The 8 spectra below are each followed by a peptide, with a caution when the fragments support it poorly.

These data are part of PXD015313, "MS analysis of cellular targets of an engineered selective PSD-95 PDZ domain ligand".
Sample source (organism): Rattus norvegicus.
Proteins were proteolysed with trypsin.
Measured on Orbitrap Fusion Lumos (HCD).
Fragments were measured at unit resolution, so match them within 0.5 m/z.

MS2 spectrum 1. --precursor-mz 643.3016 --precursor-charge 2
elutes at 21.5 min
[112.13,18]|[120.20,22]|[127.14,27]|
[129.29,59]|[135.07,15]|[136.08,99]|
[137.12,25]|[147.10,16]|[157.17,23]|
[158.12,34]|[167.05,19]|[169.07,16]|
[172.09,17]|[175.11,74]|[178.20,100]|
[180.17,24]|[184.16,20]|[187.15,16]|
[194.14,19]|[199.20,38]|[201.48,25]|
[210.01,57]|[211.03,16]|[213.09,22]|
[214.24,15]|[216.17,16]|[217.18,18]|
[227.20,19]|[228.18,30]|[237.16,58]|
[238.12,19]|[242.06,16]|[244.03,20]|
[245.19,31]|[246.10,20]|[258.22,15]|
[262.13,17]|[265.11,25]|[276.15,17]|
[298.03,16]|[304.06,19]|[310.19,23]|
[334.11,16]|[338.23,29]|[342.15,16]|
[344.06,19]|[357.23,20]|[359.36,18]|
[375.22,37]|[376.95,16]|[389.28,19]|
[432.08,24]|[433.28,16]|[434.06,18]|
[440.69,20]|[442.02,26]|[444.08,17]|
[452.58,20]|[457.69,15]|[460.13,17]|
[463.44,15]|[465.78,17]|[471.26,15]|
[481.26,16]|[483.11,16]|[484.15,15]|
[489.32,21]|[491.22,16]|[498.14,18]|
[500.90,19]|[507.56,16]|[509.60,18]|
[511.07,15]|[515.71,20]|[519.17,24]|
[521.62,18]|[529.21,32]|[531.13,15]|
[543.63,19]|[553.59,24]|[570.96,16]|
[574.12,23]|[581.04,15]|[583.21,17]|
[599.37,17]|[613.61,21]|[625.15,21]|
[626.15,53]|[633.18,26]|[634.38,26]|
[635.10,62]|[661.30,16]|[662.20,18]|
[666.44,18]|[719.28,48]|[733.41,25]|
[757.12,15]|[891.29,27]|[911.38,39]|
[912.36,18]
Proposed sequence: RSTSGFS[Formyl]C[Carbamidomethyl]LSR
Assignment confidence: low
Lower-ranked matches: RSTS[Formyl]GFSC[Carbamidomethyl]LSR - very low; RST[Formyl]SGFSC[Carbamidomethyl]LSR - very low; RS[Formyl]TSGFSC[Carbamidomethyl]LSR - very low
Peaks accounted for (best match):
120.20 immonium F
129.29 a_1
175.11 y_1
216.17 a_2
227.20 b_2-NH3
244.03 b_2
245.19 b_5²⁺ or y_2-NH3
262.13 y_2
375.22 y_3
432.08 b_4
471.26 b_5-H2O or y_8²⁺
489.32 b_5
634.38 parent-H2O²⁺
635.10 parent-NH3²⁺
733.41 b_7-H2O
911.38 b_8
912.36 b_8 isotope

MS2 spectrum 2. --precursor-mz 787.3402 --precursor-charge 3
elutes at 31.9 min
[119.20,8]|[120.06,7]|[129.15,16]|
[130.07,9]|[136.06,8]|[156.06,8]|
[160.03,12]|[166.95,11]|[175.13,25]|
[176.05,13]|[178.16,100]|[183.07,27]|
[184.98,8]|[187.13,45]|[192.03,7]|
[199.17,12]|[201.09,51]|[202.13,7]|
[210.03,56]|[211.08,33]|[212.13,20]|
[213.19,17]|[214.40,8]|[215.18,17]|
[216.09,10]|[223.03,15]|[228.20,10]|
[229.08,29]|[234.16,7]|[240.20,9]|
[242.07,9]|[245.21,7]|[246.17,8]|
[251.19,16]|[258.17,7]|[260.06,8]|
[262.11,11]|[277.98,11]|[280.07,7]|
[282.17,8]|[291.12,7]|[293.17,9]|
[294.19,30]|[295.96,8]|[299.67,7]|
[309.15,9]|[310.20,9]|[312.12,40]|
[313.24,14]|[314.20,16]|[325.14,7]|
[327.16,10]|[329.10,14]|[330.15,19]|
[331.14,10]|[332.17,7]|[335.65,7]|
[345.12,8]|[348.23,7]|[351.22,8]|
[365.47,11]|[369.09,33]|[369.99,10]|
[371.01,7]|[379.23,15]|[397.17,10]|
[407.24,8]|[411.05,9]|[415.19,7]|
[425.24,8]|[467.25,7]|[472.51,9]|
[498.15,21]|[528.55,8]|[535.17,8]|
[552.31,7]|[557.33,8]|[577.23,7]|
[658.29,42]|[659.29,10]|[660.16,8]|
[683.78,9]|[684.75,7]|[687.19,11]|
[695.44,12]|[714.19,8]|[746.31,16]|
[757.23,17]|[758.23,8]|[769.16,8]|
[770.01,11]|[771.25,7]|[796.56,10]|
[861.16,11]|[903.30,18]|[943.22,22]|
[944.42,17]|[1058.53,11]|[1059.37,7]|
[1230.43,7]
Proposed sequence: not identified

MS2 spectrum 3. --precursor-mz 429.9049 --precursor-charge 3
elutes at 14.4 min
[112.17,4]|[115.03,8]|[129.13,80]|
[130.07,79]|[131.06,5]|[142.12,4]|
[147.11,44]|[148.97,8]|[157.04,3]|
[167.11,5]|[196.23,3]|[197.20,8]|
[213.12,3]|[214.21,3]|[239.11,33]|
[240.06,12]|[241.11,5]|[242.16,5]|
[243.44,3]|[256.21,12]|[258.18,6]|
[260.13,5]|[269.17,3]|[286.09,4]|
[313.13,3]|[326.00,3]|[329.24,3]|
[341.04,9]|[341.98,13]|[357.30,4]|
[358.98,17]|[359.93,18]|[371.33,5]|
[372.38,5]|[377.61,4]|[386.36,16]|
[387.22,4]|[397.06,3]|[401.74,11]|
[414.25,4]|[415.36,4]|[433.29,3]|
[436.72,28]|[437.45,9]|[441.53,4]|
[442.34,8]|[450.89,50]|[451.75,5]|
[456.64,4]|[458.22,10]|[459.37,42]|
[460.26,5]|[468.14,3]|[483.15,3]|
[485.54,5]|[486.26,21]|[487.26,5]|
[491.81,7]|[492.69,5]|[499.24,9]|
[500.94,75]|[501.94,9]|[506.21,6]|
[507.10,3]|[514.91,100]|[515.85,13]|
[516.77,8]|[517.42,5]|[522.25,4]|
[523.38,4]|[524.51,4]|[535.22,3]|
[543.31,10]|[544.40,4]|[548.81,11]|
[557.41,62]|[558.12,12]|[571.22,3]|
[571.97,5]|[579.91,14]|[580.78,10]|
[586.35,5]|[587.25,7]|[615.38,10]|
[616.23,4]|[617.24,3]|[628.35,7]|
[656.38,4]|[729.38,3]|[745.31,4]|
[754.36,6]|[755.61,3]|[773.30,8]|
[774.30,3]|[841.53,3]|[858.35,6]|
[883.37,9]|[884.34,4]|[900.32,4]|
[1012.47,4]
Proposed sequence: VRTEEREQIK
Assignment confidence: fairly high
Lower-ranked matches: n/a
Monoisotopic mass: 1286.6943 Da
Residues the ladder does not order: V1-R2
Peaks accounted for:
147.11 y_1
239.11 b_2-NH3
256.21 b_2
260.13 y_2
329.24 a_3
357.30 b_3
386.36 b_6²⁺
401.74 y_6²⁺
450.89 b_7²⁺
458.22 a_4 or y_7-NH3²⁺
486.26 b_4
487.26 b_4 isotope
499.24 y_4-H2O
514.91 b_8²⁺
615.38 b_5
616.23 b_5 isotope
900.32 b_7

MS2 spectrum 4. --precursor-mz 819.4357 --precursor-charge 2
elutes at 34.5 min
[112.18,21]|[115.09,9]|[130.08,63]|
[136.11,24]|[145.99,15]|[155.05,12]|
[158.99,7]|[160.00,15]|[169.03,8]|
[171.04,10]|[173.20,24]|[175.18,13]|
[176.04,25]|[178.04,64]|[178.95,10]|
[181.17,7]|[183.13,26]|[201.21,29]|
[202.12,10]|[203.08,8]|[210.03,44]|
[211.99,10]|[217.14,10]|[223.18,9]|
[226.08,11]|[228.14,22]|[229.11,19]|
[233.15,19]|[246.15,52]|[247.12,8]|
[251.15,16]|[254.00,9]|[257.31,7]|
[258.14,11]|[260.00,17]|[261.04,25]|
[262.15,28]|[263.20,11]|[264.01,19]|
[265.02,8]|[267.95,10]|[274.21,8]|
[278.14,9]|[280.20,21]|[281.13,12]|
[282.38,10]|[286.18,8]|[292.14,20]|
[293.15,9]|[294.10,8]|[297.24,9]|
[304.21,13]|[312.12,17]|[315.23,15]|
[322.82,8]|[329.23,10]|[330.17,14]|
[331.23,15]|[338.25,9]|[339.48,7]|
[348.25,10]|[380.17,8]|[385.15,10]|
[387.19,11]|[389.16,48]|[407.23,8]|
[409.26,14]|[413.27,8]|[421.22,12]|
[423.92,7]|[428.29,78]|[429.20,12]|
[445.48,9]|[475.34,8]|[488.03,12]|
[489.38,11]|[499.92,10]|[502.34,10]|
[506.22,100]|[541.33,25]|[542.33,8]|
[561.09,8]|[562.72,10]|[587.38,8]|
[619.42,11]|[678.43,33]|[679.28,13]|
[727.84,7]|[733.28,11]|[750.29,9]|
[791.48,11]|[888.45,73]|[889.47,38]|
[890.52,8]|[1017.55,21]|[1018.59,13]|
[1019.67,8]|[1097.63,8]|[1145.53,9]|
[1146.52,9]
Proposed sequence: LSQ[Deamidated]YQEPIHLPGVR
Assignment confidence: fairly high
Lower-ranked matches: LSQYQ[Deamidated]EPIHLPGVR - very low
Monoisotopic mass: 1636.8573 Da
Residues the ladder does not order: L1-S2
Peaks accounted for (best match):
136.11 immonium Y
173.20 a_2
175.18 y_1
183.13 b_2-H2O
201.21 b_2
257.31 y_2-NH3
274.21 y_2
312.12 b_3-H2O
330.17 b_3
331.23 y_3
428.29 y_4
429.20 y_4 isotope
541.33 y_5
542.33 y_5 isotope
678.43 y_6
679.28 y_6 isotope
733.28 b_6-NH3
750.29 b_6
791.48 y_7
888.45 y_8
889.47 y_8 isotope
1017.55 y_9
1018.59 y_9 isotope
1145.53 y_10

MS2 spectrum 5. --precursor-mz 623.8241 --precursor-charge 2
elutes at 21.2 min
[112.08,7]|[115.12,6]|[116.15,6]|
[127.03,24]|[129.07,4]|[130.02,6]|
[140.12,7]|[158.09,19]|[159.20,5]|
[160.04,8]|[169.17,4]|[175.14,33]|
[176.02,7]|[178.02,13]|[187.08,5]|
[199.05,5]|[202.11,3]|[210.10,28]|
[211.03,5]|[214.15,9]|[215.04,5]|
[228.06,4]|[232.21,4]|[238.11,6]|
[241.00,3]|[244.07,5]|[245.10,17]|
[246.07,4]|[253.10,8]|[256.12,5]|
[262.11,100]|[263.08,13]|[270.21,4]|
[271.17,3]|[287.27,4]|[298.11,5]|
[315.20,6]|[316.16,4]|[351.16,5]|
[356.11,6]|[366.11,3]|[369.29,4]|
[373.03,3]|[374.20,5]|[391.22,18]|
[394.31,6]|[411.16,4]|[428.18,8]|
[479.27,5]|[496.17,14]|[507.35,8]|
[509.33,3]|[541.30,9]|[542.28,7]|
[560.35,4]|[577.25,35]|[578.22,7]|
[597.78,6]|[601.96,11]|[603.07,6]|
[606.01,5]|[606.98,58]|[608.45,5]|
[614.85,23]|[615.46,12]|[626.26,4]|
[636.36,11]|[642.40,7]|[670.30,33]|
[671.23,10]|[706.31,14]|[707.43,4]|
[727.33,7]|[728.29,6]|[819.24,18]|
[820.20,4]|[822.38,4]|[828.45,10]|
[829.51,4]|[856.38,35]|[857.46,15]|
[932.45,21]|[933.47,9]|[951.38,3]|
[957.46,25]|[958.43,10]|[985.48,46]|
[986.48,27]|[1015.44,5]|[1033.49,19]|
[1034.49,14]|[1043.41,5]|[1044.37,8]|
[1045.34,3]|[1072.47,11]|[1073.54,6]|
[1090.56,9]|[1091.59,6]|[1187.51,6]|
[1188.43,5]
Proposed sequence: [Carbamidomethyl]-EKLNQEVSSR
Assignment confidence: very low
Lower-ranked matches: EK[Carbamidomethyl]LNQEVSSR - very low; E[Carbamidomethyl]KLNQEVSSR - very low
Peaks accounted for (best match):
158.09 y_1-NH3
175.14 y_1
187.08 b_1
244.07 y_2-H2O
245.10 y_2-NH3
262.11 y_2
298.11 b_2-NH3
315.20 b_2
411.16 b_3-NH3
428.18 b_3
542.28 b_4
577.25 y_5
578.22 y_5 isotope
614.85 parent-H2O²⁺
670.30 b_5
671.23 b_5 isotope
819.24 y_7
820.20 y_7 isotope
932.45 y_8
933.47 y_8 isotope
957.46 a_8
985.48 b_8
986.48 b_8 isotope
1072.47 b_9
1073.54 b_9 isotope

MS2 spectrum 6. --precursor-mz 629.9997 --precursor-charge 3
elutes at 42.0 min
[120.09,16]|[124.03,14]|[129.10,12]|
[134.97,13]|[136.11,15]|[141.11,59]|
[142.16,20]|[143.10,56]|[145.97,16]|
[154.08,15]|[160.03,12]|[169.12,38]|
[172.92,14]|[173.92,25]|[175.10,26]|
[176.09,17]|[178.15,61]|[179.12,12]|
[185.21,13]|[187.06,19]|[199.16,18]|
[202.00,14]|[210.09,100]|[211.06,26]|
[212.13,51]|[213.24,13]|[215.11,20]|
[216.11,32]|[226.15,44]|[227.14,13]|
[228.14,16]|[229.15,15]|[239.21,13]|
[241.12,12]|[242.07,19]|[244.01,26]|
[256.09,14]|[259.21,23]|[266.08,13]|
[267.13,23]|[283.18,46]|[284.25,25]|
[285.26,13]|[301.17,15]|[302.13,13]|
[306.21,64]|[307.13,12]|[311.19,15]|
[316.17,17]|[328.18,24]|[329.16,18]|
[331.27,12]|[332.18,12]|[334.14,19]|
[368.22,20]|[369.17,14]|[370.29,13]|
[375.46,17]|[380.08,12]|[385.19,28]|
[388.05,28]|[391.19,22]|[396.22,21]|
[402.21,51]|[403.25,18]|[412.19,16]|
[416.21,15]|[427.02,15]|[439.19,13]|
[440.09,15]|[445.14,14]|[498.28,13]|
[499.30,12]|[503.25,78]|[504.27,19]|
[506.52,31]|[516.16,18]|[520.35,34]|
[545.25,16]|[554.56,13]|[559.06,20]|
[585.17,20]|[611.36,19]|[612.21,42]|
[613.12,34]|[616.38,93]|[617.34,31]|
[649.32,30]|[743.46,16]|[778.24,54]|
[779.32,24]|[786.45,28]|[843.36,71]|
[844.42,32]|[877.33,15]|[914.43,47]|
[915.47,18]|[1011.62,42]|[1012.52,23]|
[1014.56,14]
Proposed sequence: [Carbamidomethyl]-LYGEEEVPAGGIITGIGR
Assignment confidence: medium
Lower-ranked matches: n/a
Peaks accounted for:
136.11 immonium Y
143.10 a_1
175.10 y_1
306.21 a_2
334.14 b_2
391.19 b_3
402.21 y_4
403.25 y_4 isotope
503.25 y_5
504.27 y_5 isotope
506.52 y_11²⁺
520.35 b_4
616.38 y_6
617.34 y_6 isotope
649.32 b_5
778.24 b_6 or y_16²⁺
786.45 y_8
843.36 y_9
844.42 y_9 isotope
877.33 b_7
914.43 y_10
915.47 y_10 isotope
1011.62 y_11
1012.52 y_11 isotope

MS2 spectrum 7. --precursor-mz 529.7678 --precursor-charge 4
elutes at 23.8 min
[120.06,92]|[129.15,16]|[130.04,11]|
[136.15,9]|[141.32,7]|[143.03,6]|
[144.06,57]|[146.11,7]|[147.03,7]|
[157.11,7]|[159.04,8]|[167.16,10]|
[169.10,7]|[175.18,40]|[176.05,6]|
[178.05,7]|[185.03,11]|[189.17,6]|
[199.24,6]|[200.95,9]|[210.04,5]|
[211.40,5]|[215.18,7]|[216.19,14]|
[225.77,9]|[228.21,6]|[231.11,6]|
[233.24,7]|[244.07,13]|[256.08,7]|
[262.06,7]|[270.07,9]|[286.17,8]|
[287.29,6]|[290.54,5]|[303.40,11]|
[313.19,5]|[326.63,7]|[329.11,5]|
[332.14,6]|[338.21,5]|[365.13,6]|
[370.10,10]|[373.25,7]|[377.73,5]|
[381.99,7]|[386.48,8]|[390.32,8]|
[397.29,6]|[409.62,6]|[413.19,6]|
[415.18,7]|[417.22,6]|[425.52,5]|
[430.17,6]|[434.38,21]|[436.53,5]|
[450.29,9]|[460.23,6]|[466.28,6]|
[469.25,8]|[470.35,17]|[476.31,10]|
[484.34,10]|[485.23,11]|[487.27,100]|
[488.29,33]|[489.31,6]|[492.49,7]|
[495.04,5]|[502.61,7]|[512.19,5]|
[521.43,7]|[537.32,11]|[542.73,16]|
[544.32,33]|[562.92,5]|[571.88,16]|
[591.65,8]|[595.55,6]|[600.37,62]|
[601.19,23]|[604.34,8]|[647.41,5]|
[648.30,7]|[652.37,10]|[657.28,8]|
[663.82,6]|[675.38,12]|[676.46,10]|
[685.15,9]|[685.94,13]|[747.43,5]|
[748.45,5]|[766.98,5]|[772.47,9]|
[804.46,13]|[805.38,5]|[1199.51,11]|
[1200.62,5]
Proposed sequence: [Carbamidomethyl]-RVHSDSETDDIGFIPSKR
Assignment confidence: low
Lower-ranked matches: RVH[Carbamidomethyl]SDSETDDIGFIPSKR - very low
Peaks accounted for (best match):
120.06 immonium F
175.18 y_1
225.77 b_3²⁺
244.07 y_4²⁺
286.17 y_2-NH3
313.19 b_2
370.10 b_6²⁺
373.25 y_3-NH3
390.32 y_3
450.29 b_3
470.35 y_4-NH3
485.23 b_8²⁺
487.27 y_4
488.29 y_4 isotope
537.32 b_4
542.73 b_9²⁺
544.32 b_14³⁺
600.37 y_5
601.19 y_5 isotope
652.37 b_5
685.15 b_12²⁺
747.43 y_6
804.46 y_7
805.38 y_7 isotope
1199.51 b_10
1200.62 b_10 isotope

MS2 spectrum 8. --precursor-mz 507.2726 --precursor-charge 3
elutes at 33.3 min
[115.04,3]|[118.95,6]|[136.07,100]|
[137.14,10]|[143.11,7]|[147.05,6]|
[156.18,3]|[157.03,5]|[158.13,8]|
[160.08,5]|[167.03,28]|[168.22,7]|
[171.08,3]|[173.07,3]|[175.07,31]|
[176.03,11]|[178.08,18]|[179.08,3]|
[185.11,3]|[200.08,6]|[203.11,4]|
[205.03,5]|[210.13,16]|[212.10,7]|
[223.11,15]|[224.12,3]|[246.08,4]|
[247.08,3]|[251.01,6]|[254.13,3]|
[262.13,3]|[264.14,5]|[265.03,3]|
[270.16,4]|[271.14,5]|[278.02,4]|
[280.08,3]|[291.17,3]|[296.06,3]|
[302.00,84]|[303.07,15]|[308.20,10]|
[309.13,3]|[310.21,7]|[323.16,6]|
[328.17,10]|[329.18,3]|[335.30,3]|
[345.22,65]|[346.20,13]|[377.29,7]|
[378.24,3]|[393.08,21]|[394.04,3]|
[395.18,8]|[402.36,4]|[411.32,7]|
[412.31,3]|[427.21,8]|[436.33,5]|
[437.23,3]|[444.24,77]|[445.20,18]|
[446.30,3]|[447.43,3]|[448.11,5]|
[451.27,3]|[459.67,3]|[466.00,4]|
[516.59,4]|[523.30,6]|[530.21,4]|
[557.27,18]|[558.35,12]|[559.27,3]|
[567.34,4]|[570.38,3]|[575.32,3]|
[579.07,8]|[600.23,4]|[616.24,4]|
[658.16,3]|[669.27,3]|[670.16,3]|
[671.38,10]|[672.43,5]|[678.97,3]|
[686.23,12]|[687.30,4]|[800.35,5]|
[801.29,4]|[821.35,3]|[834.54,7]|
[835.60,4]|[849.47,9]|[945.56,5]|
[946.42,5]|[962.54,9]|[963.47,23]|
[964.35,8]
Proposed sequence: YSLH[Carbamidomethyl]QYNIVGLR
Assignment confidence: medium
Lower-ranked matches: n/a
Peaks accounted for:
136.07 immonium Y
158.13 y_1-NH3
175.07 y_1
223.11 a_2
251.01 b_2
328.17 y_3-NH3
345.22 y_3
444.24 y_4
445.20 y_4 isotope
557.27 y_5
671.38 y_6
672.43 y_6 isotope
686.23 b_5
687.30 b_5 isotope
834.54 y_7
835.60 y_7 isotope
849.47 b_6
962.54 y_8
963.47 b_7
964.35 b_7 isotope